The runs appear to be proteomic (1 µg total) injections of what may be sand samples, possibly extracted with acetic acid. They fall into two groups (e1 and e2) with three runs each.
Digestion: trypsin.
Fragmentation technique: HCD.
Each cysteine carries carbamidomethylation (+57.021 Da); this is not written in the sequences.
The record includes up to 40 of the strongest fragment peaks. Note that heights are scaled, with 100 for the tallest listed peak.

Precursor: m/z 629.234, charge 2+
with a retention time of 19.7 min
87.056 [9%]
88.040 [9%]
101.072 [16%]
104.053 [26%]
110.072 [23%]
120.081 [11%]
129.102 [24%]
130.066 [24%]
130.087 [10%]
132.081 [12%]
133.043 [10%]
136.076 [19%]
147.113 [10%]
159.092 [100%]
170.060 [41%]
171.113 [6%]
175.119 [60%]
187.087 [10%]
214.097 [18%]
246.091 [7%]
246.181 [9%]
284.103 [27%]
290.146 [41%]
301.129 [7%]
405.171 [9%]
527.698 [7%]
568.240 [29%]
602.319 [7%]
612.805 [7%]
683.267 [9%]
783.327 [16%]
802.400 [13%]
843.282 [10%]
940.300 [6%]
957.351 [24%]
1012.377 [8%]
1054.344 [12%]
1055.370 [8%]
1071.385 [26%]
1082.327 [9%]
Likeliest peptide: WNNCDYDDR
Probability correct: 99%
PTMs: only the fixed ones
Elemental formula: C51H68N16O20S
Monoisotopic mass: 1256.4516 Da
Explained intensity: 56%
Bonds covered: 8 of 8
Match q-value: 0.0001
Residues whose order the peaks leave open: none
Fragment annotation: 175.12 y1, 290.15 y2, 405.17 y3, 568.24 y4, 683.27 y5, 843.28 y6, 957.35 y7, 1071.39 y8, 301.13 b2, 940.30 y7-17, 1054.34 y8-17, 284.10 b2-17, 87.06 immonium N, 88.04 immonium D, 133.04 immonium C(cam), 136.08 immonium Y, 159.09 immonium W